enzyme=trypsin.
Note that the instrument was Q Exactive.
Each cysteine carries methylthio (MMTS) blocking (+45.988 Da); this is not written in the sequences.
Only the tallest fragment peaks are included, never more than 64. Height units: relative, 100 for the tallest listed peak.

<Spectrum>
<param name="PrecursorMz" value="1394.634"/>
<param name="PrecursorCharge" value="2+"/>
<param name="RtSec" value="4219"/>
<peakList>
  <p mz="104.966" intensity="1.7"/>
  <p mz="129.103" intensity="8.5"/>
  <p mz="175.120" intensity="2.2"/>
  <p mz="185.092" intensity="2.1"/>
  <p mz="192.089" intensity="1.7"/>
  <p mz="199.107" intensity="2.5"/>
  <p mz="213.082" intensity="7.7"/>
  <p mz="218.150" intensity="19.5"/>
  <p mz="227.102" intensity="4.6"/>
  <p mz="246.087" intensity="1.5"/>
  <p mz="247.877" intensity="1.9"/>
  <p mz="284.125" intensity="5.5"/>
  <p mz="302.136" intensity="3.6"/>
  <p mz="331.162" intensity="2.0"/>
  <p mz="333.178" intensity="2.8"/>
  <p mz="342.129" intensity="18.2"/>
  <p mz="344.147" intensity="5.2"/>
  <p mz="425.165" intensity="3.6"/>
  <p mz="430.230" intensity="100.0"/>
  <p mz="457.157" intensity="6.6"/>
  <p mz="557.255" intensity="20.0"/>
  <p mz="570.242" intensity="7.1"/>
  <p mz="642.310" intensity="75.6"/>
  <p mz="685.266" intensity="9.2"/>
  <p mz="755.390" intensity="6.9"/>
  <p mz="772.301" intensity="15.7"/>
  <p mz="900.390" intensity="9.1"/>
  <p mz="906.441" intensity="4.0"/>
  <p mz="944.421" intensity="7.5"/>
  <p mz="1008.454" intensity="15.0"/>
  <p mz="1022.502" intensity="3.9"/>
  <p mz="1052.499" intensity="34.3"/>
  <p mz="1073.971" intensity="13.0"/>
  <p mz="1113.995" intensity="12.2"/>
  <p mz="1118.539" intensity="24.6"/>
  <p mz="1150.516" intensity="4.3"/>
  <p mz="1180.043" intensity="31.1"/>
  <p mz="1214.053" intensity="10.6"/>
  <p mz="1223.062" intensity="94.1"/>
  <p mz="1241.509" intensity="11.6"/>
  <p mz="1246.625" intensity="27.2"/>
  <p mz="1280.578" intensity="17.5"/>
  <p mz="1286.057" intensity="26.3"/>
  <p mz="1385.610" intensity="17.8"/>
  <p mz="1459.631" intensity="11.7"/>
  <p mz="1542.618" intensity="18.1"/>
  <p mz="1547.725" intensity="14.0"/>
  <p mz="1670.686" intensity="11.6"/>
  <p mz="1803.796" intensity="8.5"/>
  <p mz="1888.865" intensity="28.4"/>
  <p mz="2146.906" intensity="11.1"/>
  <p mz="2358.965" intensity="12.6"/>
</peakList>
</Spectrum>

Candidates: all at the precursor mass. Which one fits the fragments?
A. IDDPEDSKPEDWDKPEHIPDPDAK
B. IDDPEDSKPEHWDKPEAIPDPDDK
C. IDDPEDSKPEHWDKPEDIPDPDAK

Best fit: A

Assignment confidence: firm, 99%
Assigned peaks:
- 129.103: y1-H2O+
- 199.107: internal PE-CO
- 218.150: y2+
- 227.102: internal PE
- 284.125: internal PDA
- 331.162: internal DSK
- 333.178: y3+
- 342.129: internal DPE
- 344.147: b3+
- 425.165: internal PDPD
- 430.230: y4+
- 457.157: internal DDPE
- 557.255: internal PEDSK
- 570.242: b5+
- 642.310: y6+
- 685.266: b6+
- 755.390: y7+
- 772.301: b7+
- 900.390: b8+
- 1008.454: b17-H2O++
- 1052.499: y18++
- 1073.971: b18++
- 1113.995: b19-NH3++
- 1118.539: y10+
- 1180.043: b20++
- 1214.053: y21-H2O++
- 1223.062: y21++
- 1241.509: b11+
- 1246.625: y11+
- 1280.578: y22++
- 1286.057: b22++
- 1385.610: precursor-H2O++
- 1542.618: b13+
- 1547.725: y13+
- 1670.686: b14+
- 1888.865: y16+